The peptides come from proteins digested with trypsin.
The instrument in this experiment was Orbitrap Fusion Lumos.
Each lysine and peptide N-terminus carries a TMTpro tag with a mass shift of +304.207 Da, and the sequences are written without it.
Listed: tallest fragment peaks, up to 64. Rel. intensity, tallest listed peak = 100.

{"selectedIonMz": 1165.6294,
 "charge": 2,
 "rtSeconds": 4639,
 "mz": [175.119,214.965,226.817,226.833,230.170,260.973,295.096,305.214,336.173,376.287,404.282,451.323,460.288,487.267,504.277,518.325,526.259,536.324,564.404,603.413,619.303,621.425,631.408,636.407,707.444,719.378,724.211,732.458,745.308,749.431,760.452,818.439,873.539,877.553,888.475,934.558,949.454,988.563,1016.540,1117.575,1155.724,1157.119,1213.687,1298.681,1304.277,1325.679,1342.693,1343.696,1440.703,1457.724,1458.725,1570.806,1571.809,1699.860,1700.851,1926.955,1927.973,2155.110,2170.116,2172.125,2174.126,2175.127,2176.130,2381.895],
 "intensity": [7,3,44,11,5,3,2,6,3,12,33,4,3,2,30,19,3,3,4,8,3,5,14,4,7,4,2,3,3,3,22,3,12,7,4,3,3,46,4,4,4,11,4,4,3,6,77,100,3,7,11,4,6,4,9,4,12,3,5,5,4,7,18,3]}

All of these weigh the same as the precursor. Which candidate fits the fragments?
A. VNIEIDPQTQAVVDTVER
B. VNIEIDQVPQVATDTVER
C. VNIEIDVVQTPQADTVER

Option: A; peptide: VNIEIDPQTQAVVDTVER.

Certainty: 99%
Peak annotations: 175.119 y1+ | 305.214 intact tag | 376.287 a1+ | 404.282 b1+ | 504.277 y4+ | 518.325 b2+ | 526.259 internal PQTQA | 603.413 a3+ | 619.303 y5+ | 631.408 b3+ | 732.458 a4+ | 760.452 b4+ | 873.539 b5+ | 888.475 y8+ | 988.563 b6+ | 1016.540 y9+ | 1117.575 y10+ | 1157.119 prec-NH3++ | 1213.687 b8+ | 1325.679 y12-NH3+ | 1342.693 y12+ | 1343.696 y12+ isotope | 1440.703 y13-NH3+ | 1457.724 y13+ | 1458.725 y13+ isotope | 1570.806 y14+ | 1571.809 y14+ isotope | 1699.860 y15+ | 1926.955 y17+